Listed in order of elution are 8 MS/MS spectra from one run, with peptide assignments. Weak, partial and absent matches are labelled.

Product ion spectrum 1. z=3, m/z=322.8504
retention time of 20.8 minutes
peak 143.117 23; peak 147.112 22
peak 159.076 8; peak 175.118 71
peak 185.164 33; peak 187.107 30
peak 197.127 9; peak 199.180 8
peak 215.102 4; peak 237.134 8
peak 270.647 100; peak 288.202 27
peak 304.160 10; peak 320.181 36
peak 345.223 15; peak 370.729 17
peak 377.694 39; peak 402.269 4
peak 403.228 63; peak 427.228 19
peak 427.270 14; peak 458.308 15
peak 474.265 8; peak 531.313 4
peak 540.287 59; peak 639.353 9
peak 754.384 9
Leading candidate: LVN[Deamidated]VHVQ[Deamidated]R
Reliability: 0.99
Competing matches: none found
Explained peaks: 175.118: y1, 304.160: y2, 403.228: y3, 540.287: y4, 270.647: y4²⁺, 639.353: y5, 320.181: y5²⁺, 754.384: y6, 377.694: y6²⁺, 427.228: y7²⁺, 185.164: a2, 187.107: int VN[Deamidated]-CO, 215.102: int VN[Deamidated], 237.134: int VH

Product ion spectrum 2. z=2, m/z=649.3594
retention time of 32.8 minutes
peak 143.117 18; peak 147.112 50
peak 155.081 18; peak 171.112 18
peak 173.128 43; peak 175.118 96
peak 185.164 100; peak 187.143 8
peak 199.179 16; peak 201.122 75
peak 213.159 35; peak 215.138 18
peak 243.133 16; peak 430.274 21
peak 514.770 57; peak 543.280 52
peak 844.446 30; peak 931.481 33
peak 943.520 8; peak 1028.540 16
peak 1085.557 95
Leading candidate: LVGPSGEQ[Deamidated]VGVVR
Reliability: 0.90
Competing matches: none found
Explained peaks: 175.118: y1, 430.274: y4, 844.446: y8, 931.481: y9, 1028.540: y10, 514.770: y10²⁺, 1085.557: y11, 543.280: y11²⁺, 213.159: b2, 185.164: a2, 155.081: int GP

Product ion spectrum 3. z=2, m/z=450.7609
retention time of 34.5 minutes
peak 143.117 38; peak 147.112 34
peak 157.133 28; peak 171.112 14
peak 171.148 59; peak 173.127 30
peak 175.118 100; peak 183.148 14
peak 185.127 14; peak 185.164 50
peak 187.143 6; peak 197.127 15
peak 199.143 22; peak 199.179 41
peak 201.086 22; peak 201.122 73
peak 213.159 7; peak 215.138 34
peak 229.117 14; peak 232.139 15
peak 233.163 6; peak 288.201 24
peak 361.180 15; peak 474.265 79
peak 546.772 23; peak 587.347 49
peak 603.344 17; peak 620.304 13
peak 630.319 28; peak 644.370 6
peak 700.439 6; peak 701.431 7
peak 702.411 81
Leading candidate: EALLLQ[Deamidated]GR
Reliability: 0.99
Competing matches: none found
Explained peaks: 175.118: y1, 232.139: y2, 361.180: y3, 474.265: y4, 587.347: y5, 201.086: b2

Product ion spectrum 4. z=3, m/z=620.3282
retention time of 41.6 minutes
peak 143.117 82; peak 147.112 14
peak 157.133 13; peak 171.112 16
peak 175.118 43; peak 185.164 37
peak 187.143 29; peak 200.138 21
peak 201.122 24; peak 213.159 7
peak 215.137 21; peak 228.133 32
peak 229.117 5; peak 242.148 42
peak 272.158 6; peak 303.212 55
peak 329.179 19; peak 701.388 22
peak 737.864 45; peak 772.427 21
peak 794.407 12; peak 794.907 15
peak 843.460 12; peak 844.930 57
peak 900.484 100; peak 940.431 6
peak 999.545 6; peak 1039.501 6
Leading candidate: GITINIAHVEYQ[Deamidated]TDKR
Reliability: 0.80
Competing matches: none found
Explained peaks: 175.118: y1, 303.212: y2, 940.431: y7, 1039.501: y8, 737.864: y12²⁺, 794.407: y13²⁺, 844.930: y14²⁺, 171.112: b2, 272.158: b3, 143.117: a2, 187.143: int IT-CO, 200.138: int IN-CO, 201.122: int VE-CO, 215.137: int IT, 228.133: int IN, 229.117: int VE, 329.179: int TIN, 794.907: y13²⁺ iso1

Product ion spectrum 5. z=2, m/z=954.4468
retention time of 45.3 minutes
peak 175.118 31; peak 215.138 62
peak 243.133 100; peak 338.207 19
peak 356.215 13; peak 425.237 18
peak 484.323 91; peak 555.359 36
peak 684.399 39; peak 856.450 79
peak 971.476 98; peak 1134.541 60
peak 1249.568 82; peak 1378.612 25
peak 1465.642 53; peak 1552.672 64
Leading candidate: ELLSSQ[Deamidated]EYDGDN[Deamidated]APVIR
Reliability: 0.99
Competing matches: none found
Explained peaks: 175.118: y1, 484.323: y4, 555.359: y5, 1249.568: y11, 1378.612: y12, 1465.642: y13, 1552.672: y14, 243.133: b2, 356.215: b3, 338.207: b3-H2O, 425.237: b4-H2O, 215.138: a2

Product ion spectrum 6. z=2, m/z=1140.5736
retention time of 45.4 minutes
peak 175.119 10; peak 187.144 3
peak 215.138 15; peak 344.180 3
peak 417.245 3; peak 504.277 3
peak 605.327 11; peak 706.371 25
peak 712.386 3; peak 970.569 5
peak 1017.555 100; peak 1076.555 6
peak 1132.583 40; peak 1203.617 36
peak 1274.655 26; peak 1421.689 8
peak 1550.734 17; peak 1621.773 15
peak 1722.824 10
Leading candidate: TLLETTAQ[Deamidated]M[Oxidation]AADPTLTTSAQAK
Reliability: 0.95
Competing matches: none found
Explained peaks: 417.245: y4, 504.277: y5, 605.327: y6, 706.371: y7, 1017.555: y10, 1132.583: y11, 1203.617: y12, 1274.655: y13, 1421.689: y14, 1550.734: y15, 1621.773: y16, 1722.824: y17, 215.138: b2, 712.386: b7-H2O, 187.144: a2, 344.180: int LET

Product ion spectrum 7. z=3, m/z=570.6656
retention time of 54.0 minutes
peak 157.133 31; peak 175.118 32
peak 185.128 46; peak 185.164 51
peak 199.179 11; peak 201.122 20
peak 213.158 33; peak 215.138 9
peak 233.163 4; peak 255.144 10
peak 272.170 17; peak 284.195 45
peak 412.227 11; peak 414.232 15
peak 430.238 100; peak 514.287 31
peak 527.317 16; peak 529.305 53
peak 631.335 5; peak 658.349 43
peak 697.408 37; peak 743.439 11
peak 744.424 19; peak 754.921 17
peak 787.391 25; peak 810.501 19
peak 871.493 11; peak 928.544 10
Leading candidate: IAVLKDGLLQ[Deamidated]Q[Deamidated]VGTPR
Reliability: 0.99
Competing matches: none found
Explained peaks: 175.118: y1, 272.170: y2, 430.238: y4, 529.305: y5, 658.349: y6, 787.391: y7, 185.128: b2, 284.195: b3, 810.501: b8, 255.144: y2-NH3, 412.227: y4-H2O, 754.921: y14-NH3²⁺, 157.133: a2, 185.164: int VL-CO, 213.158: int VL, 414.232: int LKDG

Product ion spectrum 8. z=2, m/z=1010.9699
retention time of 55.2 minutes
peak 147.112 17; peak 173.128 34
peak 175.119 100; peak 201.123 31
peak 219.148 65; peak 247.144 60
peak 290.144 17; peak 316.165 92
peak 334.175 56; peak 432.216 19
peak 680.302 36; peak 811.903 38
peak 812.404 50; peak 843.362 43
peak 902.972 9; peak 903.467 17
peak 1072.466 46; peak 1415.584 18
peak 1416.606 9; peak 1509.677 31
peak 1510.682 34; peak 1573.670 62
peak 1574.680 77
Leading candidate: FVSIGTN[Deamidated]DLTQYTM[Oxidation]AADR via the M+1 peak
Reliability: 0.90
Competing matches: none found
Explained peaks: 175.119: y1, 290.144: y2, 432.216: y4, 680.302: y6, 843.362: y7, 1072.466: y9, 1415.584: y12, 1573.670: y14, 247.144: b2, 334.175: b3, 1509.677: y14-CH4SO, 316.165: b3-H2O, 219.148: a2, 173.128: int SI-CO, 201.123: int SI, 1510.682: y14-CH4SO iso1, 1574.680: y14 iso1

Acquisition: Conditions of this sample: organism: Homo sapiens; material: dental calculus (ancient). The digesting enzyme was trypsin. Source instrument: Q Exactive HF.